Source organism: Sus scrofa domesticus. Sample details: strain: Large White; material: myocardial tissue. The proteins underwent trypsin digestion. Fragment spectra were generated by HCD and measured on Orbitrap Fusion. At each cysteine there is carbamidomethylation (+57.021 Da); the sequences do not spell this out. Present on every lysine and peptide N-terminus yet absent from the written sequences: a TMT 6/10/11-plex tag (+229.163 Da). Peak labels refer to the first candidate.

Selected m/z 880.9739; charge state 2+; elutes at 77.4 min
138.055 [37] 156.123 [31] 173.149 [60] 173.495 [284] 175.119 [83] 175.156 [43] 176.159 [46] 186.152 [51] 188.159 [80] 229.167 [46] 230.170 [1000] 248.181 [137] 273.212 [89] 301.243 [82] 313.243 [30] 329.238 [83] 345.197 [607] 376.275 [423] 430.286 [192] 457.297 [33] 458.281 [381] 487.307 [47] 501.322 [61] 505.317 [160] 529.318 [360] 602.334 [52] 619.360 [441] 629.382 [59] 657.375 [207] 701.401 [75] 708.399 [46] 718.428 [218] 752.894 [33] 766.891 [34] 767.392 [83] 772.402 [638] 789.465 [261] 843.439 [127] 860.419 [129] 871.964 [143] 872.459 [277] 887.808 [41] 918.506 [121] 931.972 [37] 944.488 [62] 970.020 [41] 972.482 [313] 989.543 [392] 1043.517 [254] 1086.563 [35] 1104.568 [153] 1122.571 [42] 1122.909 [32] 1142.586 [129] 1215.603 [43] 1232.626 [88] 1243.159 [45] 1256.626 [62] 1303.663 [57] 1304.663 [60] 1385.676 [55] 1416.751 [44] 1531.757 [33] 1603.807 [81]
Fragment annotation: y_1+ +K 376.28, y_2+ +E 505.32, y_3+ +N 619.36, y_4+ +V 718.43, y_5+ +A 789.47, y_6+ +E 918.51, y_7+ +A 989.54, y_8+ +D 1104.57, y_9+ +Q 1232.63, y_10+ +A 1303.66, y_11+ +L 1416.75, b_1+ +D 345.20, b_2+ +L 458.28, b_3+ +A 529.32, b_4+ +Q 657.38, b_5+ +D 772.40, b_6+ +A 843.44, b_7+ +E 972.48, b_8+ +A 1043.52, b_9+ +V 1142.59, b_10+ +N 1256.63, b_11+ +E 1385.68, y_2-H2O+ 487.31, y_3-NH3+ 602.33, y_4-NH3+ 701.40, y_8-H2O+ 1086.56, y_9-NH3+ 1215.60, a_2+ 430.29, a_3+ 501.32, a_4+ 629.38, a_7+ 944.49, parent-H2O++ 871.96, parent-NH3++ 872.46, whole tag 230.17, y_10+ iso1 1304.66
Proposed peptides:
#1 DLAQDAEAVNEK - 99%
Mods: only the fixed ones | Elemental formula: C69[13C]8H127N17[15N]2O27 | Calculated mass: 1759.9358 Da | Mass error: -1.4 ppm | Explained intensity: 80% | Cleavages seen: 11 of 11 | Measured neutral mass: 1759.933 Da